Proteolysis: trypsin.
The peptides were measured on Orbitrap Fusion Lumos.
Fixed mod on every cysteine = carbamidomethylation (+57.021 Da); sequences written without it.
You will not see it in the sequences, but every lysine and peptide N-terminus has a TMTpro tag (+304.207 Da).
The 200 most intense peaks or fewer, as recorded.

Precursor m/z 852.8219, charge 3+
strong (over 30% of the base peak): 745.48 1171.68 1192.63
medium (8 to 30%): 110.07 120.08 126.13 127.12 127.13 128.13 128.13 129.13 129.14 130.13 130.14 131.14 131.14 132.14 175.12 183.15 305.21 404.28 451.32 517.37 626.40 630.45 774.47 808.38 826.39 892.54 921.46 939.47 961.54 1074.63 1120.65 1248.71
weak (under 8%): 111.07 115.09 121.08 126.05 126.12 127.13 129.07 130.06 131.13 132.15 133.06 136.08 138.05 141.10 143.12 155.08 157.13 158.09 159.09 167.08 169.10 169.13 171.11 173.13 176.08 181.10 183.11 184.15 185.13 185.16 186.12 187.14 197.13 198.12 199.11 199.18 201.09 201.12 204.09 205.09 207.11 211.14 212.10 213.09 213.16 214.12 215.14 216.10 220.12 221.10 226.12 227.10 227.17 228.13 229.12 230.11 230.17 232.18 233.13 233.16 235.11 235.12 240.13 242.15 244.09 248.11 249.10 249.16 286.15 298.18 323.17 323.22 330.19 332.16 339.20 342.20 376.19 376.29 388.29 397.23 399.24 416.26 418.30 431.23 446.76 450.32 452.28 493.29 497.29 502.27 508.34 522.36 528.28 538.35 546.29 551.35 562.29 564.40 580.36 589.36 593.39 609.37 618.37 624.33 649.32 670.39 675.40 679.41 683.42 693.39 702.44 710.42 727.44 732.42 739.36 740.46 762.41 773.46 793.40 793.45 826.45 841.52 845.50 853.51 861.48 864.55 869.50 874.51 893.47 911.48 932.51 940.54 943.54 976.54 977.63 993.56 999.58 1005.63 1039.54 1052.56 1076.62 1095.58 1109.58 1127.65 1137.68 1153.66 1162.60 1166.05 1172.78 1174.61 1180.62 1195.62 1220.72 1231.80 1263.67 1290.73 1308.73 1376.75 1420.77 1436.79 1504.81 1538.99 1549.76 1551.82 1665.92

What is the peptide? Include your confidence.
VLLDFLDQHPISFTPLIQR
P(correct): 0.99
Could also be: none found

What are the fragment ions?
110.07 immonium H | 111.07 immonium H M+1 | 120.08 immonium F | 121.08 immonium F M+1 | 126.12 tag reporter | 126.13 tag reporter | 127.12 tag reporter | 127.13 tag reporter | 127.13 tag reporter | 128.13 tag reporter | 128.13 tag reporter | 129.13 tag reporter | 129.14 tag reporter | 130.13 tag reporter | 130.14 tag reporter | 131.13 tag reporter | 131.14 tag reporter | 131.14 tag reporter | 132.14 tag reporter | 132.15 tag reporter | 158.09 y1-NH3 | 171.11 int TP-CO | 173.13 int IS-CO | 175.12 y1 | 181.10 int TP-H2O | 183.11 int IS-H2O | 183.15 int PI-CO | 184.15 int PI-CO M+1 | 199.11 int TP | 199.18 int LL-CO | 201.12 int IS | 207.11 int SF-CO | 211.14 int PI | 216.10 int DQ-CO | 227.17 int LL | 229.12 int LD | 235.11 int SF | 235.12 int HP | 242.15 int IQ | 244.09 int DQ | 286.15 y2-NH3 | 298.18 int PIS | 305.21 cleaved tag | 342.20 int LLD | 376.19 int LDF | 376.29 a1 | 399.24 y3-NH3 | 404.28 b1 | 416.26 y3 | 452.28 int PLIQ | 517.37 b2 | 546.29 int PISFT | 609.37 y5-NH3 | 626.40 y5 | 630.45 b3 | 693.39 b9(2+) | 710.42 y6-NH3 | 727.44 y6 | 745.48 b4 | 864.55 a5 | 874.51 y7 | 892.54 b5 | 943.54 y8-H2O | 961.54 y8 | 977.63 a6 | 1005.63 b6 | 1074.63 y9 | 1120.65 b7 | 1153.66 y10-H2O | 1171.68 y10 | 1220.72 a8 | 1248.71 b8 | 1290.73 y11-H2O | 1308.73 y11 | 1436.79 y12 | 1551.82 y13 | 1665.92 b12-NH3

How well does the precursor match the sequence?
The expected m/z is 852.8218, making the error +0.1 ppm.

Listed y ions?
y1, y3, y5, y6, y7, y8, y9, y10, y11, y12 and y13.

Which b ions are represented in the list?
b1, b2, b3, b4, b5, b6, b7, b8 and b9.

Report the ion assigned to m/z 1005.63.
At m/z 1005.63: b6, corresponding to the first 6 residues (VLLDFL), charge 1+.